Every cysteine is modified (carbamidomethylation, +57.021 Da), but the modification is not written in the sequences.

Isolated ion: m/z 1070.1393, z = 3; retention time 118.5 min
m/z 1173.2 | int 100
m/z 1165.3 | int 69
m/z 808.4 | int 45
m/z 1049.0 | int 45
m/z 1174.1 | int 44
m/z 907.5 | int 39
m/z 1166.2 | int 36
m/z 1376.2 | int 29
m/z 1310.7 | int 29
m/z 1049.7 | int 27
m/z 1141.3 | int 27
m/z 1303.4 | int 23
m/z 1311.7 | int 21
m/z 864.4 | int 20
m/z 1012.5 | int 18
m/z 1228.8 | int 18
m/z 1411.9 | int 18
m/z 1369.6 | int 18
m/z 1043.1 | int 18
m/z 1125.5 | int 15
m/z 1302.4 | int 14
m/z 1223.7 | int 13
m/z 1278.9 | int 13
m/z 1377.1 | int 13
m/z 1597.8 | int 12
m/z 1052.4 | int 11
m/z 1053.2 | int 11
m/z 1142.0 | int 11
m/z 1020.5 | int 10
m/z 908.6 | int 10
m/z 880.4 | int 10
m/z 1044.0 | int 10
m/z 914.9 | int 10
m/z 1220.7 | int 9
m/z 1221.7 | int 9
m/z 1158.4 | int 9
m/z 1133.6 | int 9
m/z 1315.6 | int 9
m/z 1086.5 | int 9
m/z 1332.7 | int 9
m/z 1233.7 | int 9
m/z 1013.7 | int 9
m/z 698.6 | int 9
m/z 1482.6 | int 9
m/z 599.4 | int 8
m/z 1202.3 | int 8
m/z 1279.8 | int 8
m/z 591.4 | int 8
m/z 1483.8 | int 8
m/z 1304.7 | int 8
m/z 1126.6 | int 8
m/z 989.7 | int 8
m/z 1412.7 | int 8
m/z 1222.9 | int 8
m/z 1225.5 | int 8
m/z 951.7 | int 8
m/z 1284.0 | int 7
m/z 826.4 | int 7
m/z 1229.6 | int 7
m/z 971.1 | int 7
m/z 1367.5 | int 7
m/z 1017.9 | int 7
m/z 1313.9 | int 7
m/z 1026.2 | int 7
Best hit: CPEAM[+15.9949]FQPSFLGMESSGIHE[+14.0157]TSYNSIMK [0.20] or CPEAMFQPSFLGM[+15.9949]ESSGIHE[+14.0157]TSYNSIMK [0.10]
Observed mass: 3207.396 Da
Marked peaks, taking the likeliest candidate:
b7: 880.4
y16^2+: 914.9
y9: 1086.5
b20^2+: 1133.6
y21^2+: 1165.3
y10: 1223.7
y24^2+: 1376.2
y25^2+: 1411.9

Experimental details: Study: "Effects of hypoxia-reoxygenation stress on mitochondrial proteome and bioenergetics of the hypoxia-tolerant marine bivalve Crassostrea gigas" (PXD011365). Sample organism: Magallana gigas. The sample: material: gill mitochondria; extract: phosphoprotein-enriched mitochondrial proteins. The peptides come from proteins digested with trypsin. Fragmentation was done with CID. Fragments were measured at unit resolution, so match them within 0.5 m/z.